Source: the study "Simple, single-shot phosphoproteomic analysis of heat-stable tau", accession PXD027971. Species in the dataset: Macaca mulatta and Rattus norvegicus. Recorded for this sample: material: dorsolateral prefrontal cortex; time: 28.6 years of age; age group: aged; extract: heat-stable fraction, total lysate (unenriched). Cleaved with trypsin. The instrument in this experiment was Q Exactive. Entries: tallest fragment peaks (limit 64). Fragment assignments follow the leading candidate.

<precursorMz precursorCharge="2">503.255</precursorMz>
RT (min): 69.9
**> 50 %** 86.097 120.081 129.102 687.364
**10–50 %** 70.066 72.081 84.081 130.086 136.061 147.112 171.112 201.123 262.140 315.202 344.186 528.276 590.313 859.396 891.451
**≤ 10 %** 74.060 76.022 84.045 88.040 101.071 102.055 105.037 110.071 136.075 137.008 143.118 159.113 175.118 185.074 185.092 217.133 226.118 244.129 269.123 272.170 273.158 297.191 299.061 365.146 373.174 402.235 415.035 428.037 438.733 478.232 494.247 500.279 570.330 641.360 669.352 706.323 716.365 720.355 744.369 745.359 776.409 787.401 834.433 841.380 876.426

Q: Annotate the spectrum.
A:
y1	147.112
y2	262.140
y3	365.146
y4	478.232
y6	720.355
y7++	438.733
b4	528.276
b5	641.360
b6	744.369
b7	859.396
y1-H2O	129.102
y1-NH3	130.086
y2-H2O	244.129
b2-NH3	269.123
b7-H2O	841.380
a1	102.055
a4	500.279
precursor-H2O++	494.247
imm. E-H2O	84.045
imm. K-NH3	84.081
imm. L/I	86.097
imm. D	88.040

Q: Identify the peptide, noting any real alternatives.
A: ERLELCDK (0.99)

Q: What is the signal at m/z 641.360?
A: m/z 641.360 is b5: the first 5 residues (ERLEL), charge 1+.

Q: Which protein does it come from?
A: Fatty-acid amide hydrolase 1 (LOC708660, A0A5F8A2C4, Macaca mulatta), residues 42 to 49; it is shared, with other genes numbering 2.

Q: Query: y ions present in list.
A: y1, y2, y3, y4, y6 and y7.

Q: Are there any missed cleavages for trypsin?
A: 1: after R2.